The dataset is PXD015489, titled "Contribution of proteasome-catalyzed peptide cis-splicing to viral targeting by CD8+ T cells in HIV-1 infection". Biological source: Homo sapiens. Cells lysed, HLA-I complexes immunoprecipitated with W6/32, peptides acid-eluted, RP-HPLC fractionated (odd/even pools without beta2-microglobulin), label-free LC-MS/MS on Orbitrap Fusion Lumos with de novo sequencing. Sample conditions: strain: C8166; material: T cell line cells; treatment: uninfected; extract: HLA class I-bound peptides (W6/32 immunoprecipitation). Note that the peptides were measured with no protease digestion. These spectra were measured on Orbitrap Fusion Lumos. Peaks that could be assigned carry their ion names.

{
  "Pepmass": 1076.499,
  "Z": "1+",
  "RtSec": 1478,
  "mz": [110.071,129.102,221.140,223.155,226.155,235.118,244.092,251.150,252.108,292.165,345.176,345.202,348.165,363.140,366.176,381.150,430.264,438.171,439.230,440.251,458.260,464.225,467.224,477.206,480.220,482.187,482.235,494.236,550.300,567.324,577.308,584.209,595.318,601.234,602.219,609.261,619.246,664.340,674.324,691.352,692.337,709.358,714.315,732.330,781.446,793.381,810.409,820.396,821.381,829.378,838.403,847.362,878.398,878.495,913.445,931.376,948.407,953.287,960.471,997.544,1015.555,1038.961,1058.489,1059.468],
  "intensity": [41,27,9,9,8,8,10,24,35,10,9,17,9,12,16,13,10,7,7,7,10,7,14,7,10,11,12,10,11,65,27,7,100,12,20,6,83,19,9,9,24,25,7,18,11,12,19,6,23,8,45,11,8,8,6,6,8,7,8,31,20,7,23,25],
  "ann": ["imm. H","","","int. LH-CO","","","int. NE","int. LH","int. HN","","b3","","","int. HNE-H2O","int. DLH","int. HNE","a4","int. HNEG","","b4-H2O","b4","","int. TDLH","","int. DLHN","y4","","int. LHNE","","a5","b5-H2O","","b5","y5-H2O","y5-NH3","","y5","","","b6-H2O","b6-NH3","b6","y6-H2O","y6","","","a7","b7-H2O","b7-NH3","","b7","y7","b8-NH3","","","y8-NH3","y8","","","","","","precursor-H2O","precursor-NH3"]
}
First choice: KTDLHNEGY (0.99)
Calculated monoisotopic mass: 1075.4934 Da | Backbone bonds with an ion: 7 of 8 | Source protein: Raftlin (RFTN1, Q14699) | Location: 114-122 | Species: Homo sapiens | Precursor neutral mass: 1075.492 Da